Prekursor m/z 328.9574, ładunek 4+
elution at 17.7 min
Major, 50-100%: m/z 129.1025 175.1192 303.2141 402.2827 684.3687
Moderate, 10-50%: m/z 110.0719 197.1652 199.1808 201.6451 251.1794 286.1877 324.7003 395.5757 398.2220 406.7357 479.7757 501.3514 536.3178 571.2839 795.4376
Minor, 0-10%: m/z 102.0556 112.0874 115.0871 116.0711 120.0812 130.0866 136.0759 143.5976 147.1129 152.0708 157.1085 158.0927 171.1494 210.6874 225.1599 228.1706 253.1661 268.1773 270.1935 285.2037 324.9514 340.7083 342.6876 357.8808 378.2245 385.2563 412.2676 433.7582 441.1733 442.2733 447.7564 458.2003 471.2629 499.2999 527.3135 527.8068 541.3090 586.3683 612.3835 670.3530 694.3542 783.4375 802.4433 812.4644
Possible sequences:
#1 KLIREGDVVKR (confidence 99%)
Explained intensity: 65%
Backbone bonds with an ion: 8 of 10
Precursor neutral mass: 1311.800 Da
Peaks accounted for:
175.1192  y(1)
303.2141  y(2)
402.2827  y(3)
201.6451  y(3)++
501.3514  y(4)
251.1794  y(4)++
802.4433  y(7)
479.7757  y(8)++
536.3178  y(9)++
357.8808  y(9)+++
395.5757  y(10)+++
812.4644  b(7)
406.7357  b(7)++
157.1085  y(1)-H2O
158.0927  y(1)-NH3
285.2037  y(2)-H2O
286.1877  y(2)-NH3
143.5976  y(2)-NH3++
385.2563  y(3)-NH3
471.2629  y(8)-NH3++
527.3135  y(9)-H2O++
527.8068  y(9)-NH3++
225.1599  b(2)-NH3
340.7083  b(6)-NH3++
795.4376  b(7)-NH3
398.2220  b(7)-NH3++
447.7564  b(8)-NH3++
324.7003  prec-NH3++++
228.1706  internal VK
270.1935  internal IR
458.2003  internal REGD
102.0556  imm(E)
112.0874  imm(R-NH3)
324.9514  prec-NH3++++ isotope

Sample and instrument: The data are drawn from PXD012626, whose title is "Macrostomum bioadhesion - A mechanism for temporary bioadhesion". The sample was prepared from Macrostomum lignano. The sample: strain: DV1; material: tail tissue; extract: deglycosylated. Proteins were proteolysed with Lys-N. Spectra were recorded on Q Exactive using HCD fragmentation.